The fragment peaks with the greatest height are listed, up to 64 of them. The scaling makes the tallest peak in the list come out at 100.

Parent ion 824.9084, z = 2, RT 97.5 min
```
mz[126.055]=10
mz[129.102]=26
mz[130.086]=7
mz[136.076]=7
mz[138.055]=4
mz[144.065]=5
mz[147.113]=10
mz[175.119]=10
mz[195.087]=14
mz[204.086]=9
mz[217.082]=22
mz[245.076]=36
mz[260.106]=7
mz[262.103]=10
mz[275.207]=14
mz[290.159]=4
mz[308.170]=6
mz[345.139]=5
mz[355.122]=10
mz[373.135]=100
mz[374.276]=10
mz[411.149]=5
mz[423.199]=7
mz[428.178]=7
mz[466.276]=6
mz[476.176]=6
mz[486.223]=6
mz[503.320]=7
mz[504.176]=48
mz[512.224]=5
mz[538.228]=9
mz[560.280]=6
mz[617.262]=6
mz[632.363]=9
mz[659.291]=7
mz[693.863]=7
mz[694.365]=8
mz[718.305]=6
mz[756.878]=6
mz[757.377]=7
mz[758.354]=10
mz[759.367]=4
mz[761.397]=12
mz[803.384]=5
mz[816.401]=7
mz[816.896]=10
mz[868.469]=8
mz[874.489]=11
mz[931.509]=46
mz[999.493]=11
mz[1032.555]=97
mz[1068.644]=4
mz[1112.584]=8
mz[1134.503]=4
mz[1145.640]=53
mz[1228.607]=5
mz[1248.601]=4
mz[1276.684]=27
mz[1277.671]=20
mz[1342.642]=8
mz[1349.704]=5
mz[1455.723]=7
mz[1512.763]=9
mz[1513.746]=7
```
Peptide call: DEQMITGLEEEVKK [99%]
Mods: none
Precursor error: -0.2 ppm
Explained intensity: 69%
Bonds covered: 12 of 13
Order not fixed by the main ion series: D1-E2
Identified fragments:
129.102,y1-18
130.086,y1-17
147.113,y1
217.082,a2
245.076,b2
260.106,int QM
275.207,y2
345.139,a3
355.122,b3-18
373.135,b3
374.276,y3
503.320,y4
504.176,b4
617.262,b5
632.363,y5
693.863,y12-18(2+)
694.365,y12-17(2+)
718.305,b6
761.397,y6
816.401,precursor-17(2+)
816.896,precursor-17(2+) isotope
874.489,y7
931.509,y8
1032.555,y9
1145.640,y10
1276.684,y11

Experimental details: The material is from Arabidopsis thaliana. Sample details: material: seedlings; time: 8 days growth, 6 h biotin labelling; medium: liquid medium; extract: streptavidin-purified biotinylated proteins, on-bead trypsin digest. The peptides result from digestion with trypsin. MS/MS acquired on Q Exactive Plus.